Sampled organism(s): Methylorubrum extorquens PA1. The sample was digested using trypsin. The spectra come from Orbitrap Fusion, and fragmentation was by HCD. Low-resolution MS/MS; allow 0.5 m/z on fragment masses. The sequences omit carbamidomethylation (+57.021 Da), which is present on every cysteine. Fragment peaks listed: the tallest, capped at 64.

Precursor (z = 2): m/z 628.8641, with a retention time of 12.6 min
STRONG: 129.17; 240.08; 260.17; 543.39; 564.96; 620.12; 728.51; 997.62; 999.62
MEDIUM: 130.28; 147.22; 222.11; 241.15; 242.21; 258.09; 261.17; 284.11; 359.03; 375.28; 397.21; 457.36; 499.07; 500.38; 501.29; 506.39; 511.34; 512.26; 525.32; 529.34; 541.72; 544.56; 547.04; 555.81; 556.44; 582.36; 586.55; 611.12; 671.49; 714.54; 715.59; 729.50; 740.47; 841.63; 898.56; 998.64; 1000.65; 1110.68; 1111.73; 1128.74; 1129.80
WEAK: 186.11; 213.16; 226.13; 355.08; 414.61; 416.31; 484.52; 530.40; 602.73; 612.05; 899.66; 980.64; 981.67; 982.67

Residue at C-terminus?
That is lysine (K).

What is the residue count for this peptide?
12 residues long.

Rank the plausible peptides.
KETGIGKPADLK [99%]

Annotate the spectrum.
129.17 (y1-H2O), 147.22 (y1), 240.08 (b2-H2O), 242.21 (y2-H2O), 258.09 (b2), 260.17 (y2), 375.28 (y3), 416.31 (b4), 500.38 (y10^2), 511.34 (b5-H2O), 525.32 (y5-H2O), 529.34 (b5), 530.40 (b5 13C), 543.39 (y5), 544.56 (y5 13C), 555.81 (b11^2 or y11-H2O^2), 564.96 (y11^2), 620.12 (parent-H2O^2), 671.49 (y6), 714.54 (b7), 715.59 (b7 13C), 728.51 (y7), 729.50 (y7 13C), 841.63 (y8), 898.56 (y9), 899.66 (y9 13C), 980.64 (b10-NH3), 981.67 (y10-H2O), 997.62 (b10), 998.64 (b10 13C), 999.62 (y10), 1000.65 (y10 13C), 1110.68 (b11), 1111.73 (b11 13C), 1128.74 (y11), 1129.80 (y11 13C)

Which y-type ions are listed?
y1, y2, y3, y5, y6, y7, y8, y9, y10 and y11.

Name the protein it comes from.
Putative aliphatic sulfonates-binding protein (KEC54_01430, A0AAX3WFX3), residues 121 to 132.

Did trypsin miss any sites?
No cut occurred after K1, so the count is 1.